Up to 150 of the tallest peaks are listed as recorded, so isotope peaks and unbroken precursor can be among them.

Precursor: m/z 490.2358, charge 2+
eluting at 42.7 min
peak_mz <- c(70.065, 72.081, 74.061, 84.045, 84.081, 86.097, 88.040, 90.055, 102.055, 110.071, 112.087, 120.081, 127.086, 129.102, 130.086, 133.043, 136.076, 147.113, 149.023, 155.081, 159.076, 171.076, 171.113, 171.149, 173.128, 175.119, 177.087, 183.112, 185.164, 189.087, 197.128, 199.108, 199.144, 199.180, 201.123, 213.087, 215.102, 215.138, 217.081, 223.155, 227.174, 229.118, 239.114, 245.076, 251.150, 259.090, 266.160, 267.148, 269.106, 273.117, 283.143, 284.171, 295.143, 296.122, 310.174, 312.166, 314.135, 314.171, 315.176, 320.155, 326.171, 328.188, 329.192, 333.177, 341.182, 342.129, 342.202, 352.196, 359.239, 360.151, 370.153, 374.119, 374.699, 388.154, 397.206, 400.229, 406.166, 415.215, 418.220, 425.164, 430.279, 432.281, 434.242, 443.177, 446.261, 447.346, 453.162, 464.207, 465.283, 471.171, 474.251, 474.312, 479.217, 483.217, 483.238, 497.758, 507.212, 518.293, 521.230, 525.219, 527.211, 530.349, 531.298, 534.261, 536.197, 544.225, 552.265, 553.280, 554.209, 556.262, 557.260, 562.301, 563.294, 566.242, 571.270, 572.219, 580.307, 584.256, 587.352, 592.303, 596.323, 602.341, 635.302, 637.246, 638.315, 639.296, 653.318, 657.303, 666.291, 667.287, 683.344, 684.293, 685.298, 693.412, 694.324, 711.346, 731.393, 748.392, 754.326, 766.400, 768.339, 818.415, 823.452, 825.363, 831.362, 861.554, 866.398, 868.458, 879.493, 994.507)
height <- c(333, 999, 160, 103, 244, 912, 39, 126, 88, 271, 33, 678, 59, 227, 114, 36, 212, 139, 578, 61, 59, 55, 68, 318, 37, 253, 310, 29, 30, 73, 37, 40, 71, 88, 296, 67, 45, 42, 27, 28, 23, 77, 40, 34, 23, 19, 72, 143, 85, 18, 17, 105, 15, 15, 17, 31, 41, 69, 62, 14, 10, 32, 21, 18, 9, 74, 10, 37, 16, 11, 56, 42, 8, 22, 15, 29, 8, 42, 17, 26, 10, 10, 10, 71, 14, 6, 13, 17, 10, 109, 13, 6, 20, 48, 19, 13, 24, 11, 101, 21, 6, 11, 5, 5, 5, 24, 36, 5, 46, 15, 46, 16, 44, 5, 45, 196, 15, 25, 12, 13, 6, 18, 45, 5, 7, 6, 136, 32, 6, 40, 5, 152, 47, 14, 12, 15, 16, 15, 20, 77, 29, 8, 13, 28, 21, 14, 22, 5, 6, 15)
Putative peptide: LGDMYAPGR - 0.98
Calculated mass: 978.4593 Da
Error: -2.3 ppm
Explained intensity: 18%
Bond coverage: 4 of 8
Peak identities:
mz,ion
86.097,imm(L/I)
70.065,imm(P)
175.119,y1
136.076,imm(Y)
171.113,b2
563.294,y5
88.040,imm(D)
112.087,imm(R-NH3)
312.166,y3-NH3
400.229,y4

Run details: The sample material stems from Schistosoma mansoni. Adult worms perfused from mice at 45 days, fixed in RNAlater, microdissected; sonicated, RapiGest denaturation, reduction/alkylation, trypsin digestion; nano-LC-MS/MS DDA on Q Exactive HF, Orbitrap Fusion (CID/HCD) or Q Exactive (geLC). Recorded for this sample: material: male head; time: adult, 45 days after mouse infection; sex: male. Enzyme: trypsin.